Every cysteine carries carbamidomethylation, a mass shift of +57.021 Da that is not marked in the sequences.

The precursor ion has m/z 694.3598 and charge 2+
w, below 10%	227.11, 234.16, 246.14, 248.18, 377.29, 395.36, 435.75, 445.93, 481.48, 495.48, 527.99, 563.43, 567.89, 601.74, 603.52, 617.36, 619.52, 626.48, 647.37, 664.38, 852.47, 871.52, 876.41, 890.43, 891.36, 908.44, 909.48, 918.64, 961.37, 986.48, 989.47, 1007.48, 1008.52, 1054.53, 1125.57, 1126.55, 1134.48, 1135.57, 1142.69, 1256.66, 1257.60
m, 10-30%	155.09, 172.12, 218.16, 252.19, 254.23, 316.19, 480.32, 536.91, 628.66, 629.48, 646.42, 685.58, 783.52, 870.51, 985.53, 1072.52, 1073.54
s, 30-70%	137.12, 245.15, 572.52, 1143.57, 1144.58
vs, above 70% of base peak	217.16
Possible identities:
- MIASDSHR(+10)PEVK(+8) (99%)
Modifications: a heavy SILAC label on R8 and a heavy SILAC label on K12; Elemental formula: C45[13C]12H96N12[15N]6O19S; Calculated monoisotopic mass: 1386.7045 Da; Precursor error: +0.4 ppm; Intensity explained: 77%; Bonds covered: 10 of 11; Neutral mass: 1386.705 Da
Matched peaks: y1-H2O = 137.12 | y1 = 155.09 | a2 = 217.16 | b2-H2O = 227.11 | b2 = 245.15 | y2 = 254.23 | b3 = 316.19 | y7 2+ = 435.75 | y4 = 480.32 | y4 isotope = 481.48 | y9 2+ = 536.91 | y10-H2O 2+ = 563.43 | b10 2+ = 567.89 | y10 2+ = 572.52 | b11 2+ = 617.36 | y5 = 646.42 | y5 isotope = 647.37 | precursor-H2O 2+ = 685.58 | y6 = 783.52 | y7-H2O = 852.47 | y7 = 870.51 | y7 isotope = 871.52 | b8-H2O = 890.43 | b8 = 908.44 | b8 isotope = 909.48 | y8 = 985.53 | y8 isotope = 986.48 | y9-H2O = 1054.53 | y9 = 1072.52 | y9 isotope = 1073.54 | y10-H2O = 1125.57 | b10 = 1134.48 | b10 isotope = 1135.57 | y10 = 1143.57 | y10 isotope = 1144.58 | y11 = 1256.66 | y11 isotope = 1257.60

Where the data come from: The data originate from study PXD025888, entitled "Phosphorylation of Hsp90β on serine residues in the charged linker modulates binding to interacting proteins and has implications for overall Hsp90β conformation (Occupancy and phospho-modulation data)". Organism(s): Homo sapiens. Note that the instrument was Orbitrap Fusion. Expect fragment mass errors of up to 0.5 m/z.